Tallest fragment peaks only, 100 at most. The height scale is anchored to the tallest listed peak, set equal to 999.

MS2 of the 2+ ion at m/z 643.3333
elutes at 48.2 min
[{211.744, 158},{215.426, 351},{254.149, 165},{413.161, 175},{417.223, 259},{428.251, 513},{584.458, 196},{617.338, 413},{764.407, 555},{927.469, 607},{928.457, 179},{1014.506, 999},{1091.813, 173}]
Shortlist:
1. ASISYFK[Lactyl]NQR, probability 0.90
Calculated mass: 1284.6462 Da; Share of listed intensity explained: 63%; Cleavages seen: 5 of 9; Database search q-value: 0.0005; From protein: SWI/SNF-related matrix-associated actin-dependent regulator of chromatin subfamily A containing DEAD/H box 1 (SMARCAD1, Q9H4L7); Protein positions: 78-87
Peak assignments: 417.223 y3 | 617.338 y4 | 764.407 y5 | 927.469 y6 | 1014.506 y7 | 254.149 b3-H2O

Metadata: The sample analysed here came from Homo sapiens. The sample: strain: HepG2; material: cells; health: hepatoblastoma; genotype: SIRT1 knockout; extract: lysine lactylation peptide enrichment (pan anti-Kla). Protease: trypsin. Data were collected with HCD fragmentation on Q Exactive HF.